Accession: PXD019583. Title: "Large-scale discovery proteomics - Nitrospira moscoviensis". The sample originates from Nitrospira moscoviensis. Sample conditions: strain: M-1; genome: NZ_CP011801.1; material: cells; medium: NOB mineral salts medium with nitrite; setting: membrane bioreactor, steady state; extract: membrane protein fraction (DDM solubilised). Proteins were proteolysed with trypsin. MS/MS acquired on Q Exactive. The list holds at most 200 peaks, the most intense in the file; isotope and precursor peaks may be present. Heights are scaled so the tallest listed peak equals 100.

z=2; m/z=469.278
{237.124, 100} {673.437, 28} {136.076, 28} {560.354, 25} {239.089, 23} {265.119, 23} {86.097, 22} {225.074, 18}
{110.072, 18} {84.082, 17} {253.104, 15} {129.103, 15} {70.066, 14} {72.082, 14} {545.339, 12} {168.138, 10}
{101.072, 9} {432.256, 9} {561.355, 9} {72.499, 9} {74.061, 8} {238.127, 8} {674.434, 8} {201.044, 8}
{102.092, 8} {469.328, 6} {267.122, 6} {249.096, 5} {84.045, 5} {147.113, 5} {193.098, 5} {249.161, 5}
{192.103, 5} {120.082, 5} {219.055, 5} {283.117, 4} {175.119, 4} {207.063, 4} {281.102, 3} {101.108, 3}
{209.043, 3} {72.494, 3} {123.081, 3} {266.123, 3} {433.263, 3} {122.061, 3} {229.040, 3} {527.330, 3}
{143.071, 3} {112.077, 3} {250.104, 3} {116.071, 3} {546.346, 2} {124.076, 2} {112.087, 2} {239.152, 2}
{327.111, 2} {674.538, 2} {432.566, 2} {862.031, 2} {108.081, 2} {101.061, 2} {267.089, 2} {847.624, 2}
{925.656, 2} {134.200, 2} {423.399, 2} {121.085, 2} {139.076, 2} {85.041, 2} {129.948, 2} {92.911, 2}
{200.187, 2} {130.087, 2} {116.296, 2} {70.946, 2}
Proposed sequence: TYLGTVRK, probability 85% / none of these, probability 15%
Mods: none; Calculated mass: 936.5393 Da; Matched intensity: 52%; Bonds covered: 3 of 7; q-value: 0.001; Protein: Polyribonucleotide nucleotidyltransferase (pnp, A0A0K2GJQ2); Taxon: Nitrospira moscoviensis
Ions assigned: 237.124 a(2), 673.437 y(6), 136.076 Y immonium, 560.354 y(5), 265.119 b(2), 86.097 L/I immonium, 84.082 K-NH3 immonium, 129.103 y(1)-H2O, 72.082 V immonium, 561.355 y(5) iso1, 74.061 a(1), 238.127 a(2) iso1, 674.434 y(6) iso1, 147.113 y(1), 101.108 K immonium, 266.123 b(2) iso1, 112.087 R-NH3 immonium, 130.087 y(1)-NH3